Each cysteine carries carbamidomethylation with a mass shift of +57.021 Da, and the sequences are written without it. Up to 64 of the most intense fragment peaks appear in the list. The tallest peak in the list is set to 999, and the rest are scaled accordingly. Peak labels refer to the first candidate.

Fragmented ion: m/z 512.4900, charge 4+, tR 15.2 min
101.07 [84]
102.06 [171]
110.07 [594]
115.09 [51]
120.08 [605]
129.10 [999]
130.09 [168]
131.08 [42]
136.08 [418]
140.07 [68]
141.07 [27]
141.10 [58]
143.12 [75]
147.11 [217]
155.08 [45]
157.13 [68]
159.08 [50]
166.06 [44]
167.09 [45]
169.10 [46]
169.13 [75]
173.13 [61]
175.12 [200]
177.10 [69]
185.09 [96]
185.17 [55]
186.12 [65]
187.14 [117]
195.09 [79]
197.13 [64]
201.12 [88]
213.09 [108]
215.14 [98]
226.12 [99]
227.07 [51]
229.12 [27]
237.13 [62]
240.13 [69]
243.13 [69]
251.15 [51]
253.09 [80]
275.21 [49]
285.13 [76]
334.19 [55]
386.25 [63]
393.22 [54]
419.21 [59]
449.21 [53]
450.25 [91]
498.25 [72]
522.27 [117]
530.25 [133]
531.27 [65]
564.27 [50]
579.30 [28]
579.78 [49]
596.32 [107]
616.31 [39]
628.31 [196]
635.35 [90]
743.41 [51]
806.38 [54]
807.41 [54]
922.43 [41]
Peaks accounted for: y1-H2O at 129.10; imm(F) at 120.08; imm(H) at 110.07; y1 at 147.11; y11²⁺ at 628.31; a1 at 102.06; y1-NH3 at 130.09; y9²⁺ at 530.25; b2-H2O at 213.09; y3 at 450.25; y9-CH4SO²⁺ at 498.25; y3-CH4SO at 386.25; y11³⁺ at 419.21; internal PVH at 334.19; y7 at 807.41; internal PVHD at 449.21; y10²⁺ at 579.78; y8 at 922.43
Putative IDs:
#1 ETLEDGFPVHDGKGDM[Oxidation]RK, 90%
Chemical formula: C86H135N25O31S
Calculated mass: 2045.9477 Da
Cleavages seen: 7 of 17
Taxon: Homo sapiens
Precursor neutral mass: 2045.931 Da

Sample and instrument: The sample comes from Homo sapiens. Recorded for this sample: material: primary fibroblasts; treatment: interleukin 1-beta; extract: cytoplasmic fraction; method: Q Exactive, data-dependent, label-free. Peptides were produced with trypsin as the protease. Fragmentation method: HCD.